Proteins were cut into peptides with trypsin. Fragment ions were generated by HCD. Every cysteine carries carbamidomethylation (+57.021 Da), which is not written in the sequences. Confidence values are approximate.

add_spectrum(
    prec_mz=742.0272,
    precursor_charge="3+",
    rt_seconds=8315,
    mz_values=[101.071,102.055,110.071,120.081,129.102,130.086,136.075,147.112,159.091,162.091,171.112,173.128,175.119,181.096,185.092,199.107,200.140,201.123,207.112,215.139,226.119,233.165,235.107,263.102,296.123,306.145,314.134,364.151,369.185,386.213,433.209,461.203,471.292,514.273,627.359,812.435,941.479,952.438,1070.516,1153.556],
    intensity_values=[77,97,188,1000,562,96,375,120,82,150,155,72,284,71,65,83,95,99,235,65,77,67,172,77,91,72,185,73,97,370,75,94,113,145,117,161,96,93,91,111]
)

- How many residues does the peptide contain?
  A total of 19 residues.

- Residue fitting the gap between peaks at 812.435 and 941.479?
  Gap of 129.044 observed, consistent with residue mass 129.043 for glutamate (E).

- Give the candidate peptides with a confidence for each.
  FSPTDFLAKM(ox)EEANIQPNR - 0.99

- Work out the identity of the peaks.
  101.071 = immonium Q; 102.055 = immonium E; 120.081 = immonium F; 171.112 = int. PT-28; 175.119 = y1; 181.096 = int. PT-18; 185.092 = int. SP; 199.107 = int. PT; 200.140 = int. AK; 207.112 = a2; 226.119 = int. QP; 235.107 = b2; 263.102 = int. DF; 296.123 = int. PTD-18; 314.134 = int. PTD; 364.151 = int. TDF; 369.185 = y3-17; 386.213 = y3; 433.209 = b4; 461.203 = int. PTDF; 514.273 = y4; 627.359 = y5; 812.435 = y7; 941.479 = y8; 1070.516 = y9; 1153.556 = y10-64

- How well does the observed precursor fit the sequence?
  We calculate m/z 742.0283, so the error is -1.5 ppm.

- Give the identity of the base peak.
  The peak at m/z 120.081 is immonium F: the immonium ion of phenylalanine.

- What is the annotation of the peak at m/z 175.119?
  It is y1 at m/z 175.119: the last residue (R), charge 1+.